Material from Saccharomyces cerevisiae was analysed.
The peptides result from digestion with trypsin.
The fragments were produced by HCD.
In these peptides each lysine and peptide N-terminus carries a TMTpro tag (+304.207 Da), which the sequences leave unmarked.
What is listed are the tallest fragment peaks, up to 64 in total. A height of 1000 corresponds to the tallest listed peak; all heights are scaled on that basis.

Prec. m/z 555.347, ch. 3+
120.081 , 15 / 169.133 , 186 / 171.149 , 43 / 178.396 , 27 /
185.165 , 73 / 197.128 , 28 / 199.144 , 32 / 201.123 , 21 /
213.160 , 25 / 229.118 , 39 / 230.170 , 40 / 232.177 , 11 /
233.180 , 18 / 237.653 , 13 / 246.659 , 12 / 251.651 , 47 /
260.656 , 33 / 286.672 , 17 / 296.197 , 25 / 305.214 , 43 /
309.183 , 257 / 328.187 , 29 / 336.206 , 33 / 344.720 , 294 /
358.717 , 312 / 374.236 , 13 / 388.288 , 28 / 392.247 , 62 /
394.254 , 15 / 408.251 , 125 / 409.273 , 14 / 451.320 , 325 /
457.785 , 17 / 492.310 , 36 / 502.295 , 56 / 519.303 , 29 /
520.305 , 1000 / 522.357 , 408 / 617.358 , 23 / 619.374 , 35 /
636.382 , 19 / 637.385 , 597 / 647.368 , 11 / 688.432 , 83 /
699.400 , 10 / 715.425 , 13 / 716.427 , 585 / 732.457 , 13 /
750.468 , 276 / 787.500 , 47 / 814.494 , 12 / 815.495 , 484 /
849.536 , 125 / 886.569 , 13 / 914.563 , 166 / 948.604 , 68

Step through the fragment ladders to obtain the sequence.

From precursor m/z 555.347 and charge 3+, the neutral mass comes to 1663.019 Da.

Take water plus a proton (19.018) as the start and read the y series from the C-terminus:
y1 451.320: +432.302 = K(+304.21)
y2 522.357: +71.037 = A
y3 637.385: +115.028 = D
y4 750.468: +113.083 = L/I
y5 849.536: +99.068 = V
y6 948.604: +99.068 = V
The last y ion falls 715.42 short of MH+, which corresponds to an open gap

Start at 1.007 (a proton) and follow the b series from the N-terminus:
b1 392.247: +391.240 = S with the terminal +304.21
b2 520.305: +128.058 = Q
b3 617.358: +97.053 = P
b4 716.427: +99.069 = V
b5 815.495: +99.068 = V
b6 914.563: +99.068 = V

It matches SQPVVVIDAK, which is 1663.017 Da by calculation. The mass differences alone cannot distinguish L from I.

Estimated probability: 99%
Ion assignments: {"169.133": "int. PV-CO", "171.149": "int. VV-CO", "185.165": "int. VI-CO", "197.128": "int. PV", "199.144": "int. VV", "201.123": "int. ID-CO", "213.160": "int. VI", "229.118": "int. ID", "296.197": "int. PVV", "305.214": "whole tag", "328.187": "int. VID", "392.247": "b1", "451.320": "y1", "492.310": "a2", "502.295": "b2-H2O", "520.305": "b2", "522.357": "y2", "617.358": "b3", "619.374": "y3-H2O", "637.385": "y3", "688.432": "a4", "699.400": "b4-NH3", "716.427": "b4", "732.457": "y4-H2O", "750.468": "y4", "787.500": "a5", "815.495": "b5", "849.536": "y5", "886.569": "a6", "914.563": "b6", "948.604": "y6"}